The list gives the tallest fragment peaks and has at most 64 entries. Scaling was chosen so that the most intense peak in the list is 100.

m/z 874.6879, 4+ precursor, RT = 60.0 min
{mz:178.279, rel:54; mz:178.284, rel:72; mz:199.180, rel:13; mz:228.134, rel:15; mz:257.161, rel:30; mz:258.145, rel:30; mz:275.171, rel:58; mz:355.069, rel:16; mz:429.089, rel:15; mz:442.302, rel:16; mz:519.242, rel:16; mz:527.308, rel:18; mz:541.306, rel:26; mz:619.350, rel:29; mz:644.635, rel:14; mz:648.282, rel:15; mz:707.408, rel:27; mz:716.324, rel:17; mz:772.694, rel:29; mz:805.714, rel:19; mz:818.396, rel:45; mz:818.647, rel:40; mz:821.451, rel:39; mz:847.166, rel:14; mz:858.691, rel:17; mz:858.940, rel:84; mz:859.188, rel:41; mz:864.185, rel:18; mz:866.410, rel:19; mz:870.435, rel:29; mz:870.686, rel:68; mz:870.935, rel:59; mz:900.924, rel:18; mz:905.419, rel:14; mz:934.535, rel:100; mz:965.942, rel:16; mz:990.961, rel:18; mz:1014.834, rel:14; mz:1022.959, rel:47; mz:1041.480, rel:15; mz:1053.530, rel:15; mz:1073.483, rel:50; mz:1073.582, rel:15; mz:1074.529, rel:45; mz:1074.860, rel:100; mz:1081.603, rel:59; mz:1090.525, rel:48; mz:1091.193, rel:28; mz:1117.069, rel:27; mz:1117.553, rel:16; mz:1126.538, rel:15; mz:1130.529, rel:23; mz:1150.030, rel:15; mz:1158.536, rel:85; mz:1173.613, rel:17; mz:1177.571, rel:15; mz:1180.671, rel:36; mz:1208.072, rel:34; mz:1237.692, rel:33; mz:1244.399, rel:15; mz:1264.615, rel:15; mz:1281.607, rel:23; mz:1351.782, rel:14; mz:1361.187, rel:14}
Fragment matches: y2 +QK (275.171), y4 +ED (519.242), y5 +E (648.282), y7 +EK (905.419), y10 +IM[Oxidation]V (1264.615), y15++ (900.924), y17++ +DE (1022.959), y18++ +T (1073.483), y20++ +GL (1158.536), y20+++ (772.694), y21++ +V (1208.072), y21+++ (805.714), y22++ +F (1281.607), y28+++ (1090.525), b6 (707.408), b7 +N (821.451), b8 +I (934.535), b9 +F (1081.603), b9++ (541.306), b10 +V (1180.671), b11 +G (1237.692), b11++ (619.350), b28+++ (1074.529), y2-H2O (257.161), y2-NH3 (258.145), y17-CH4SO++ (990.961), y18-CH4SO++ (1041.480), y20-CH4SO++ (1126.538), y20-NH3++ (1150.030), a2 (199.180), prec-CH4SO++++ (858.691), prec-NH3++++ (870.435), internal LN (228.134), prec-NH3++++ M+1 (870.686), prec-NH3++++ M+2 (870.935), b28+++ M+1 (1074.860)
Peptide: ILTEHLNIFVGLTDEAQHAEIM[Oxidation]VEKEEDQK (prob. 99%)
Elemental formula: C152H243N39O53S | Mass error: -0.4 ppm | Cleavages seen: 15 of 29 | Protein match: DNA-directed RNA polymerase subunit alpha (rpoA, P20429) | Residues: 216-245 | Precursor neutral mass: 3494.722 Da

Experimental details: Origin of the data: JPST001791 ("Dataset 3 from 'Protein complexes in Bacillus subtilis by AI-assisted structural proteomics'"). The sample was taken from Bacillus subtilis subsp. subtilis str. 168. Sample conditions: strain: 168; material: cells, soluble proteome; treatment: in-cell crosslinking with DSSO; extract: crosslinked peptides enriched by cation exchange and size exclusion chromatography. The peptides come from proteins digested with trypsin. Spectra were acquired on Orbitrap Fusion Lumos.